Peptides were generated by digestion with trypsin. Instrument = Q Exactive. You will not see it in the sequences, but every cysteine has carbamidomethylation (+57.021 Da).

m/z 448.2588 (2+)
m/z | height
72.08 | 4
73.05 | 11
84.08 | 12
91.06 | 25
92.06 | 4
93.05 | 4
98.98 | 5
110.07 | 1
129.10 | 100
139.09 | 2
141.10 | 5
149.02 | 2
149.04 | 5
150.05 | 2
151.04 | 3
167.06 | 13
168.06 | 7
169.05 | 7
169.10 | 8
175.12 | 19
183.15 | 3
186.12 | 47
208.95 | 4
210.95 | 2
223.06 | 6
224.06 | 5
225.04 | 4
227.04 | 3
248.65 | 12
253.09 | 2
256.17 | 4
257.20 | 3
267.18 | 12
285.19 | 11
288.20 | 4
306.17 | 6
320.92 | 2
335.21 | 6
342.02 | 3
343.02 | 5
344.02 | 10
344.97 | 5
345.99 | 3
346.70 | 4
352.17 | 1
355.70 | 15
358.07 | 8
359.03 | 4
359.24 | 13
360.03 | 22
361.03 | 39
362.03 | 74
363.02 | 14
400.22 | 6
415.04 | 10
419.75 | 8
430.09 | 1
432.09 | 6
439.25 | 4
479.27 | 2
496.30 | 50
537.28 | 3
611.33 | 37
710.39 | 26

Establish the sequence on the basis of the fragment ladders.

Precursor neutral mass is 894.503 Da (m/z 448.2588, charge state 2+).

y series, C-terminal residue first, counted from water plus a proton (19.018):
y1 175.12: +156.10 = R
y2 288.20: +113.08 = L/I
y3 359.24: +71.04 = A
y4 496.30: +137.06 = H
y5 611.33: +115.03 = D
y6 710.39: +99.06 = V
Whole peptide (MH+) minus the last y ion: 185.12 = perhaps G + K (order unknown)

b series, reading in from the N-terminus, initial value a proton (1.007):
b2 186.12: +185.11 = perhaps G + K (order unknown)
b3 285.19: +99.07 = V
b4 400.22: +115.03 = D
b5 537.28: +137.06 = H
What is left from the last b ion to MH+ less water: 340.22 = residues left unassigned

Together the steps give <gap 185.11>VDHALR, with each open stretch written as its mass. Any L could be I.

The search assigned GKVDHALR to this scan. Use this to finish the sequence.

GK accounts for the 185.11 gap (calc. 185.116).
Total: 894.504 Da calculated, 894.503 Da from the precursor.

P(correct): 99%
Interpreted peaks:
72.08,Imm-V
84.08,Imm-K-NH3
110.07,Imm-H
169.10,b2-NH3
175.12,y1
186.12,b2
248.65,y4++
257.20,a3
267.18,b3-H2O
285.19,b3
288.20,y2
306.17,y5++
346.70,y6-H2O++
355.70,y6++
359.24,y3
400.22,b4
419.75,y7++
439.25,prec-H2O++
479.27,y4-NH3
496.30,y4
537.28,b5
611.33,y5
710.39,y6